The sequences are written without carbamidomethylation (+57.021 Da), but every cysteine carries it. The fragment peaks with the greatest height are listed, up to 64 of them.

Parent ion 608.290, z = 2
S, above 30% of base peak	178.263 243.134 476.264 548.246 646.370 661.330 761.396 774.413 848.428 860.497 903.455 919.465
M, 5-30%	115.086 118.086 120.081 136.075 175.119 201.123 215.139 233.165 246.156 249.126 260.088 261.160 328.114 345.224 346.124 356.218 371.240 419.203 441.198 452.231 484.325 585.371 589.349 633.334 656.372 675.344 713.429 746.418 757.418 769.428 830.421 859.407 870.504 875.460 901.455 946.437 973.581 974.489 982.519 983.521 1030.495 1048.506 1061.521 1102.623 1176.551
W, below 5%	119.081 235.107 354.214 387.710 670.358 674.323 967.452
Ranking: {"FITANQYEMV": 0.90}
Mods: none
Explained intensity: 7%
Cleavages seen: 4 of 9
Protein match: Tetraspanin-7 (TSPAN7, A0A2I3LCB5)
Position in protein: 309-318
Observed mass: 1214.565 Da
Residues whose order the peaks leave open: F1-I2, T3-Q6, Y7-E8
Identified fragments: 118.086 -> y1+ | 120.081 -> imm. F | 136.075 -> imm. Y | 233.165 -> a2+ | 249.126 -> y2+ | 261.160 -> b2+ | 675.344 -> b6+ | 967.452 -> b8+
Likely co-fragmented peptide: RFDEILEASDGIMVAR, charge 3, m/z 607.98; its peaks: 175.119 -> y1+ | 246.156 -> y2+ | 345.224 -> y3+ | 419.203 -> b3+ | 476.264 -> y4+ | 548.246 -> b4+ | 589.349 -> y5+ | 646.370 -> y6+ | 661.330 -> b5+ | 761.396 -> y7+ | 774.413 -> b6+ | 848.428 -> y8+ | 903.455 -> b7+ | 919.465 -> y9+ | 974.489 -> b8+ | 1048.506 -> y10+ | 1061.521 -> b9+ | 1176.551 -> b10+

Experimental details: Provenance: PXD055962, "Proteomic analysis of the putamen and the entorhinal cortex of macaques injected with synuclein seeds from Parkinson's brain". Putamen and entorhinal cortex patches lysed in RIPA; 5 µg protein short SDS-PAGE, in-gel trypsin digestion, peptide extraction; label-free LC-MS/MS on Orbitrap Fusion Lumos. The sample: organism: Papio (baboon). The proteins had been digested by trypsin. Acquired on Orbitrap Fusion Lumos with HCD.